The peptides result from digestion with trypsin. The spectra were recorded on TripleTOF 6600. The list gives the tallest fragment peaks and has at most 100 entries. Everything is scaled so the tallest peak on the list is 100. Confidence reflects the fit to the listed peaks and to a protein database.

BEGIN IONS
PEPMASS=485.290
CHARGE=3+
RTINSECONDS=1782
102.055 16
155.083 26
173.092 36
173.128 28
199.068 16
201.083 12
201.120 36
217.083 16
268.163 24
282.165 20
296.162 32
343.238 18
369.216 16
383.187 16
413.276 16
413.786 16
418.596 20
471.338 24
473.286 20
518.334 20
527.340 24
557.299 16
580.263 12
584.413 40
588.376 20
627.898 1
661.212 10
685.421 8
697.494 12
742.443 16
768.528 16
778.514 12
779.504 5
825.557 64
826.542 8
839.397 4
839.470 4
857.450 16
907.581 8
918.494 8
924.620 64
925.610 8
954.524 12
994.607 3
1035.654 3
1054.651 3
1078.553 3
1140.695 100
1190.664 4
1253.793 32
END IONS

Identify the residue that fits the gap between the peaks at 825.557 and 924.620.
Observed 99.063, residue mass 99.068, matched to valine (V).

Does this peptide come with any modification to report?
No, none.

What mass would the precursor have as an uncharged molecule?
In daltons, 1452.848, from (m/z − 1.00728) × 3.

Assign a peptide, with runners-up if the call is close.
EALSEVGAILKPVK (0.90)

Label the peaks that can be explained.
a1 = 102.055 | a2 = 173.092 | b2 = 201.083 | int(SE) = 217.083 | b3-H2O = 296.162 | y3 = 343.238 | b4-H2O = 383.187 | y8²⁺ = 413.276 | y12³⁺ = 418.596 | y4 = 471.338 | y10-H2O²⁺ = 518.334 | y10²⁺ = 527.340 | y5 = 584.413 | y6 = 697.494 | y7 = 768.528 | y8 = 825.557 | y9-NH3 = 907.581 | y9 = 924.620 | y10-H2O = 1035.654 | y11 = 1140.695 | b12-H2O = 1190.664 | y12 = 1253.793